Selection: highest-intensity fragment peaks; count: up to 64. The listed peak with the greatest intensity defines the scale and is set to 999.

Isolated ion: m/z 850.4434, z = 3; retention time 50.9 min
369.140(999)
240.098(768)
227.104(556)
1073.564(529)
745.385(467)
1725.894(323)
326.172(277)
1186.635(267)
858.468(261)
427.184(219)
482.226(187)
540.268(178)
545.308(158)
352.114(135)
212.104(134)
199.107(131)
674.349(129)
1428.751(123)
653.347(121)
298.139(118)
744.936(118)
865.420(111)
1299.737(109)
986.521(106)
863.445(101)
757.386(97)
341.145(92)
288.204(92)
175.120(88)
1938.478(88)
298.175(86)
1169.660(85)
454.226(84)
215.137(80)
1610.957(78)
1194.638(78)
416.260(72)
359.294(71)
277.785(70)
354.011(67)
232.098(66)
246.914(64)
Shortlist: {"QQELPEVPEAELLSQLAEEQLR": "high"}
Calculated mass: 2548.3021 Da; Error: +2.5 ppm; Backbone bonds with an ion: 13 of 21; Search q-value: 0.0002
Fragment ions: y_1 (175.120); y_2 (288.204); y_3 (416.260); y_4 (545.308); y_5 (674.349); y_6 (745.385); y_7 (858.468); y_8 (986.521); y_9 (1073.564); y_10 (1186.635); y_11 (1299.737); y_12 (1428.751); y_15 (1725.894); y_15^2 (863.445); b_2-NH3 (240.098); b_3-NH3 (369.140); b_4-NH3 (482.226); internal-PE-CO (199.107); internal-PE (227.104); internal-PEA (298.139); internal-PEV (326.172); internal-PEAE (427.184); internal-PEAEL (540.268); internal-PEAELL (653.347)

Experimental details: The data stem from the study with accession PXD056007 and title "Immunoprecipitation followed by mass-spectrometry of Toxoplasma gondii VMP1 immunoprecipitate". Sample source (organism): Toxoplasma gondii RH. Experimental condition: strain: RH TIR1; material: tachyzoites grown in human foreskin fibroblasts; genotype: parental (RHTIR1); treatment: no auxin (IAA); time: 48 h post-infection; extract: anti-HA immunoprecipitate. Enzymatic digestion was performed using trypsin. The measurements used Q Exactive HF as the mass spectrometer and HCD for fragmentation.